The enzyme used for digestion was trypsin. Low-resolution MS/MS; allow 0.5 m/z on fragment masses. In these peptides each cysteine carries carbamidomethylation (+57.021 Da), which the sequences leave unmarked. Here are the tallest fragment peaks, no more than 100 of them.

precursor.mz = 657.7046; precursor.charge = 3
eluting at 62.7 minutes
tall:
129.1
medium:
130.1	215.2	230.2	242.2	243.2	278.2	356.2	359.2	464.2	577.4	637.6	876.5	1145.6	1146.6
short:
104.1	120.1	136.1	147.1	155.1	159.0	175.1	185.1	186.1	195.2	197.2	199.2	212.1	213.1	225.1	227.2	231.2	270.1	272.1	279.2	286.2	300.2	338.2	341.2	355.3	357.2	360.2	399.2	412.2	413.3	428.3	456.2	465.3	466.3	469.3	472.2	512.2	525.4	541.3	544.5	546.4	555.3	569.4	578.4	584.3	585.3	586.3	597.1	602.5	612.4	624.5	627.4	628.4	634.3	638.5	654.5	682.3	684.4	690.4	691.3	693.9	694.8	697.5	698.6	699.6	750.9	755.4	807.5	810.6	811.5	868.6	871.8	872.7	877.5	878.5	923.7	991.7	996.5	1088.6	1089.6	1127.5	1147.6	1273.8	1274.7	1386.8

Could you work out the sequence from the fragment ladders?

The neutral mass is 1970.092 Da for the 3+ precursor at m/z 657.7046.

In the y series, reading runs from the C-terminus and begins at water plus a proton (19.018):
y1 147.1: +128.1 = K/Q
y2 278.2: +131.1 = M
y(n) 464.2: +186.0 = a gap (could be W, or A + D, or E + G, or S + V, in either order)
y(n) 577.4: +113.2 = L/I
y(n) 690.4: +113.0 = L/I
y(n) 876.5: +186.1 = W
y(n) 1088.6: +212.1 = a gap (could be D + P, or L/I + V, in either order)
y(n) 1145.6: +57.0 = G
y(n) 1273.8: +128.2 = K/Q
y(n) 1386.8: +113.0 = L/I
Difference between MH+ and the last y ion: 584.3 = unidentified residues

The b series goes from the N-terminus, and its starting value is a proton (1.007):
b2 230.2: +229.2 = a gap (could be D + N, or K/Q + T, in either order)
b3 359.2: +129.0 = E
b5 585.3: +226.1 = a gap (could be E + P, or L/I + L/I, in either order)

Together the steps give <gap 229.2>E<gap 226.1>L(K/Q)G<gap 212.1>WLL<gap 186.0>M(K/Q), with each open stretch written as its mass. Leu and Ile weigh the same, so both are written L.

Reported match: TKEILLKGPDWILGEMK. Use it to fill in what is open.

TK weighs 229.143, for the gap of 229.2.
IL weighs 226.168, for the gap of 226.1.
PD weighs 212.080, for the gap of 212.1.
GE weighs 186.064, for the gap of 186.0.
Calculated mass 1970.091 Da; observed 1970.092 Da.

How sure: confident
Fragment annotation: y1 +K at 147.1; y2 +M at 278.2; y4 +GE at 464.2; y5 +L at 577.4; y6 +I at 690.4; y7 +W at 876.5; y9 +PD at 1088.6; y10 +G at 1145.6; y11 +K at 1273.8; y11^2 at 637.6; y12 +L at 1386.8; y12^2 at 693.9; b2 +TK at 230.2; b3 +E at 359.2; b5 +IL at 585.3; y1-H2O at 129.1; b3-H2O at 341.2; M immonium at 104.1; W immonium at 159.0; b3 M+1 at 360.2; y4 M+1 at 465.3; y5 M+1 at 578.4; b5 M+1 at 586.3; y6 M+1 at 691.3; y7 M+1 at 877.5; y9 M+1 at 1089.6; y10 M+1 at 1146.6; y11 M+1 at 1274.7